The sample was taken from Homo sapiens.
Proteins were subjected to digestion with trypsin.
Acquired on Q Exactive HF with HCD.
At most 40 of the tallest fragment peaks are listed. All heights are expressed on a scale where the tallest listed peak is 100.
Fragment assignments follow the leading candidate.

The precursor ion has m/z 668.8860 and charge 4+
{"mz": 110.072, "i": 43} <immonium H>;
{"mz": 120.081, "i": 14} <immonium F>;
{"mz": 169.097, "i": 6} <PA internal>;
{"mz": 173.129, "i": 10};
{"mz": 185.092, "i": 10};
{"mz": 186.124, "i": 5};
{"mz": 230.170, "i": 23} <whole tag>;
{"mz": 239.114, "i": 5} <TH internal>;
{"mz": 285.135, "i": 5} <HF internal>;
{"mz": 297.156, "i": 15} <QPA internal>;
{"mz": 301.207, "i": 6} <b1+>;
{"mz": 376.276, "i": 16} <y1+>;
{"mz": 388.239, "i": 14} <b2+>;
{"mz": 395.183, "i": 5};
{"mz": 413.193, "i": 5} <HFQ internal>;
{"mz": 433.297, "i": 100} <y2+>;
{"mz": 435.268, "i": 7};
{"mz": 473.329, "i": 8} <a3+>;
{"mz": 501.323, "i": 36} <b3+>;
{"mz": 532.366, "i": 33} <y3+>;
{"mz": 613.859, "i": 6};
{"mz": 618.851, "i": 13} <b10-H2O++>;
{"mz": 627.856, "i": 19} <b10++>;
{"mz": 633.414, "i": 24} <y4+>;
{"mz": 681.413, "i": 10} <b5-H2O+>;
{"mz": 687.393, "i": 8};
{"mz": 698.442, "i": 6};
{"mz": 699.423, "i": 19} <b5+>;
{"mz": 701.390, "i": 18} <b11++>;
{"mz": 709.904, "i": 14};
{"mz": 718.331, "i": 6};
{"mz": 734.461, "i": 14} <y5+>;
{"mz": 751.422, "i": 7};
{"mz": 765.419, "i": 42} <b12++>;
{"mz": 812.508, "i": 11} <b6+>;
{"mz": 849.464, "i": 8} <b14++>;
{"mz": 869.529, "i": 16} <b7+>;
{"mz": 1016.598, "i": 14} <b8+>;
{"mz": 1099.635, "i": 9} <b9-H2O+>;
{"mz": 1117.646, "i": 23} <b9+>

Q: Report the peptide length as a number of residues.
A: 21 residues.

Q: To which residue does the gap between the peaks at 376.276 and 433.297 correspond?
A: The gap amounts to 57.021; the matching residue is glycine (G) at residue mass 57.021.

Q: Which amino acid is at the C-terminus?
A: K, that is, lysine.

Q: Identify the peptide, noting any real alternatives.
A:
#1 [+229.1629]-ASLPTLGFTHFQPAQLTTVGK[+229.1629], probability 99%

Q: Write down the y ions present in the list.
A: y1, y2, y3, y4 and y5.

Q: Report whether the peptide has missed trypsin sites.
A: The peptide contains none.